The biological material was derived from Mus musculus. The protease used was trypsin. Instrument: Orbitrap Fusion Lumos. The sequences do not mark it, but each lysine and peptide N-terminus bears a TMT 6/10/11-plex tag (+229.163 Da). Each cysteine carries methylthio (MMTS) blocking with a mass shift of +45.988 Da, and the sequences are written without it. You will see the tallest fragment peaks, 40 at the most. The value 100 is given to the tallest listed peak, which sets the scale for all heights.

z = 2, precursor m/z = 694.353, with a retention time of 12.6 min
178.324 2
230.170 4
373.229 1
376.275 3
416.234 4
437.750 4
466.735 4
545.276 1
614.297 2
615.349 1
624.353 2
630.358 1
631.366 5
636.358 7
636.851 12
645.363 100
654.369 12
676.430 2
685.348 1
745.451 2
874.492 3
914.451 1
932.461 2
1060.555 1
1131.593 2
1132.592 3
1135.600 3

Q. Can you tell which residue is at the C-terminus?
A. It is lysine (K).

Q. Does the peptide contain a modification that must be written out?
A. Yes. Reportable: phosphorylation on S4.

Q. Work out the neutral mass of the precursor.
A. 1386.691 Da = 2 × (m/z − 1.00728).

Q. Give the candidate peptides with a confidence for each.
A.
#1 ADES(ph)GSRK, 98%

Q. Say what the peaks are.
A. 230.17 is whole tag; 373.23 is y_5-H3PO4++; 376.28 is y_1+; 416.23 is b_2+; 437.75 is y_6-H3PO4++; 545.28 is b_3+; 614.30 is b_4-H3PO4+; 645.36 is p-H3PO4++; 676.43 is y_4+; 685.35 is p-H2O++; 745.45 is y_5-H3PO4+; 874.49 is y_6-H3PO4+; 914.45 is b_7-H3PO4+

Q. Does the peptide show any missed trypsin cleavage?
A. 1; cleavage was missed after R7.

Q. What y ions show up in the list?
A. y1 and y4.